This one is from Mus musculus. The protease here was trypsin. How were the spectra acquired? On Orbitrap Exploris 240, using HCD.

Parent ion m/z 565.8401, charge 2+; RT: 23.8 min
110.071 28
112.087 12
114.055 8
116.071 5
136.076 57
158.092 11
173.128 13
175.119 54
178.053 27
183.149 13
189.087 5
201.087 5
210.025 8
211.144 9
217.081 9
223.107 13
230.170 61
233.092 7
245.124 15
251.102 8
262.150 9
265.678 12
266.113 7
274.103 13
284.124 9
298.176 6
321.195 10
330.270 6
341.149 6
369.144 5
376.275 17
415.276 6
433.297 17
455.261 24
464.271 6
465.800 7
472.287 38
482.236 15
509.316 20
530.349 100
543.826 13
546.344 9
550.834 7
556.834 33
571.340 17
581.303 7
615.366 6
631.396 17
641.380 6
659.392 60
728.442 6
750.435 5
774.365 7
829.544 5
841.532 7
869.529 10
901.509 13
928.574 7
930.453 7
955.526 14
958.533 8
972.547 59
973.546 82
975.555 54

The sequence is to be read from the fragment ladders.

The precursor's neutral mass is 1129.666 Da, given m/z 565.8401 and charge 2+.

y ladder, read from the C-terminal end, beginning with water plus a proton (19.018):
y1 175.119: +156.101 = R
y2 262.150: +87.031 = S
y4 472.287: +210.137 = a gap that may be L/I + P (this step gives no order)
y5 829.544: +357.257 = K(+229.16)
End of the y ladder to MH+: 301.13 = an unread stretch

We read the b series from the N-terminus, starting from a proton (1.007):
b1 114.055: +113.048 = A with the terminal +42.01
b2 201.087: +87.032 = S
b4 659.392: +458.305 = a gap that may be K(+229.16) + T (this step gives no order)
b6 869.529: +210.137 = a gap that may be L/I + P (this step gives no order)
Mass difference, last b ion to MH+ minus H2O: 243.13 = a gap that may be R + S (this step gives no order)

Given the precursor mass, the b ion at 201.087 and the y ion at 829.544 break bonds that are 101.05 apart: T

From these steps alone: (+42.01)-ASTK(+229.16)<gap 210.137>SR.

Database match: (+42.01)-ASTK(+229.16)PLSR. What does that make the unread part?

210.137: PL, 210.137 by calculation
Its calculated mass is 1129.666 Da, and the precursor gives 1129.666.

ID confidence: 0.99
Identified fragments: 112.087: imm R-NH3 | 114.055: b1 | 158.092: y1-NH3 | 175.119: y1 | 201.087: b2 | 230.170: cleaved tag | 245.124: y2-NH3 | 262.150: y2 | 284.124: b3-H2O | 298.176: int. PLS | 321.195: b4-H2O++ | 415.276: y5++ | 455.261: y4-NH3 | 465.800: y6++ | 472.287: y4 | 509.316: y7++ | 546.344: int. STK(+229.16) | 556.834: precursor-H2O++ | 631.396: a4 | 641.380: b4-H2O | 659.392: b4 | 829.544: y5 | 841.532: a6 | 869.529: b6